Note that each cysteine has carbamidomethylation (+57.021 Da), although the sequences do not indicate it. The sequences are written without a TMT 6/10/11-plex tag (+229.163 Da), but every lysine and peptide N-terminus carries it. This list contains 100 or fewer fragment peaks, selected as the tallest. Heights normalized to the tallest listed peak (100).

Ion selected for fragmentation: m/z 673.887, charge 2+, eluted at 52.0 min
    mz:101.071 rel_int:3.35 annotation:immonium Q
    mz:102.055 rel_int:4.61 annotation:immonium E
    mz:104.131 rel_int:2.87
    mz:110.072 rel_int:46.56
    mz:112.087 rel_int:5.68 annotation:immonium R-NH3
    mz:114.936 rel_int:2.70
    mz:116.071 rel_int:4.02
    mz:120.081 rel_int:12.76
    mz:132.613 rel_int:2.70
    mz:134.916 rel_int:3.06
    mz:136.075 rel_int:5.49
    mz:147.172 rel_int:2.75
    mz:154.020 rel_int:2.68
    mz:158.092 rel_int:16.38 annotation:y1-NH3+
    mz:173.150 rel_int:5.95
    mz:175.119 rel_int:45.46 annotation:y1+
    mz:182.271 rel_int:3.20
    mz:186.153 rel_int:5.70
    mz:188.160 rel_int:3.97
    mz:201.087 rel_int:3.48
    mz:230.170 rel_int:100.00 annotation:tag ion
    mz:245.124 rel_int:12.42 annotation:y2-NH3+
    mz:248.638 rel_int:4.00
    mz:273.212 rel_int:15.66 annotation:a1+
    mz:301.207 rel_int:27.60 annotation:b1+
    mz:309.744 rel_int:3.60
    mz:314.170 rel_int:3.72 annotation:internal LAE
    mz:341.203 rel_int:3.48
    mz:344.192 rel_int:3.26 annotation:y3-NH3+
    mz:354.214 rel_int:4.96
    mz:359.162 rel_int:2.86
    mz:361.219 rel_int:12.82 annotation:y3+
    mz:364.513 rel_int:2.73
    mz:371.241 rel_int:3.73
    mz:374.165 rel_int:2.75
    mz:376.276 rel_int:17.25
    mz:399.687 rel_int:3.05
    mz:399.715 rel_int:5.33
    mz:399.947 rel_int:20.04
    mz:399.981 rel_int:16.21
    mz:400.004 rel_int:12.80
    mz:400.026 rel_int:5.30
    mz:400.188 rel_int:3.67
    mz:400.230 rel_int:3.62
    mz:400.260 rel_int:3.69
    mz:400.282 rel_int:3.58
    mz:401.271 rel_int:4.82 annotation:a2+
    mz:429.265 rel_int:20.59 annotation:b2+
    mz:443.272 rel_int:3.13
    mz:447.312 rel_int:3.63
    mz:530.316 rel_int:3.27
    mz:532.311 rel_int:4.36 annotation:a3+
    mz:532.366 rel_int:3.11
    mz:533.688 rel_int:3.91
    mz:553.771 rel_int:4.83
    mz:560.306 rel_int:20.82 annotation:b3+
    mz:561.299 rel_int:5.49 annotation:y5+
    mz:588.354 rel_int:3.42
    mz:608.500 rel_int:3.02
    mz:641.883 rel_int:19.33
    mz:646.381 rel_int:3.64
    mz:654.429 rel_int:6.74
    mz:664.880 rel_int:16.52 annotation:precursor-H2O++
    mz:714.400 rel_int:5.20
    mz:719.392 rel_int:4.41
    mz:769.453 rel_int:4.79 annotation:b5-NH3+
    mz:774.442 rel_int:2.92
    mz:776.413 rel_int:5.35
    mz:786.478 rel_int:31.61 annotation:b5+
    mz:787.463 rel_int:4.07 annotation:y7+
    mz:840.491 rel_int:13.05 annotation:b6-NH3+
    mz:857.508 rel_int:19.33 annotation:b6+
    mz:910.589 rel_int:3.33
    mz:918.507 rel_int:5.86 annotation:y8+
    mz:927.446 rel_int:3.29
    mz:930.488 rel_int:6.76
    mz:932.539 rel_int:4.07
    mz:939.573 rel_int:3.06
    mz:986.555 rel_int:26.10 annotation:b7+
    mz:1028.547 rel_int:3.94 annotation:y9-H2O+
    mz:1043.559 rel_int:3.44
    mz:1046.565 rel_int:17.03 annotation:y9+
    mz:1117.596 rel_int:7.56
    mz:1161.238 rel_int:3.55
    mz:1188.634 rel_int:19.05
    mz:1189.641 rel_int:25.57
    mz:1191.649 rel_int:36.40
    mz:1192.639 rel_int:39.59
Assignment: AQMLLAEVSR
Probability correct: 99%
Modifications: only the fixed ones; Molecular formula: C55[13C]4H104N15[15N]O17S; Calculated mass: 1345.7591 Da; Share of listed intensity explained: 49%; Bonds covered: 7 of 9; Neutral mass: 1345.759 Da

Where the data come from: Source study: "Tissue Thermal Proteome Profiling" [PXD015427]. Derived from Rattus norvegicus. Digestion was done with trypsin. Data were collected with HCD fragmentation on Q Exactive.